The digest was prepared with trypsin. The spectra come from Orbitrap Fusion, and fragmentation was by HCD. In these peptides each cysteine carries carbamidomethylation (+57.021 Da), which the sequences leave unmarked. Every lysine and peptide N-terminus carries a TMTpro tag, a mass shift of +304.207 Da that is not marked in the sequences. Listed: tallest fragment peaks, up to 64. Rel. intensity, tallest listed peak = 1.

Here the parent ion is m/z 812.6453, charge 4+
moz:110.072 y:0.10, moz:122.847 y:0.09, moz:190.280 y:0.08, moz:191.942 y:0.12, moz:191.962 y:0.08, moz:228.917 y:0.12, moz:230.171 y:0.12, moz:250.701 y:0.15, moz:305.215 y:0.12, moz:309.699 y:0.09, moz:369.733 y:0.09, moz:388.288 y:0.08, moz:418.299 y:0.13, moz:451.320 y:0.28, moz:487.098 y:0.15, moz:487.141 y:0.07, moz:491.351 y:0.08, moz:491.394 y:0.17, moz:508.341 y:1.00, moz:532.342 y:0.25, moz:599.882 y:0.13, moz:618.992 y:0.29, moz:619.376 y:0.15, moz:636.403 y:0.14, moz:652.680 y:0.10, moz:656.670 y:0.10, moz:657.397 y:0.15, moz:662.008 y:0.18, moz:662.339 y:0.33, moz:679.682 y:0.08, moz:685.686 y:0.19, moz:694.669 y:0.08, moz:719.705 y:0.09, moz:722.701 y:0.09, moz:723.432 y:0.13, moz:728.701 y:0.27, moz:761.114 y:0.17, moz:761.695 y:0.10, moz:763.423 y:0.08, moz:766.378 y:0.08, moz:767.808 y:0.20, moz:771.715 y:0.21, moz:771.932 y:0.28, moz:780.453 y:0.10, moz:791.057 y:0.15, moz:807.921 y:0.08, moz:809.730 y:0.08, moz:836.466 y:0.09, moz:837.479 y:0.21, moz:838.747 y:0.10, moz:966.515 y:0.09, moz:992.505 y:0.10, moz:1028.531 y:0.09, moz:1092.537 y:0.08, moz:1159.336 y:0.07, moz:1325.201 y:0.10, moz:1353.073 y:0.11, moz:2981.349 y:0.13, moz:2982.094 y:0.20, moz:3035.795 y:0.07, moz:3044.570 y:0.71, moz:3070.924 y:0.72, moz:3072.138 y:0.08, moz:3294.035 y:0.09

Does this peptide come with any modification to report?
Yes. Modification(s): phosphorylation on S11.

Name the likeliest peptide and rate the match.
LNPHKDNDGAS[+79.9663]DEAEEGGSQGK
Match confidence: 99%

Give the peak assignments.
immonium H at 110.07; intact tag at 305.22; b1 at 418.30; y1 at 451.32; y2 at 508.34; b2 at 532.34; b5++ at 599.88; y3-NH3 at 619.38; y3 at 636.40; b6++ at 657.40; b13+++ at 694.67; y4 at 723.43; y5-NH3 at 763.42; b8++ at 771.93; y5 at 780.45; y6 at 837.48; y7 at 966.52; b13-H3PO4++ at 992.51; b15-H3PO4++ at 1092.54

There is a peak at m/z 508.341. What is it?
It is y2 at m/z 508.341: the last 2 residues (GK), charge 1+.

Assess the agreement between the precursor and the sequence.
From the calculated m/z, 812.6476, an error of -2.8 ppm follows.

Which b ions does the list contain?
b1, b2, b5, b6, b8 and b13.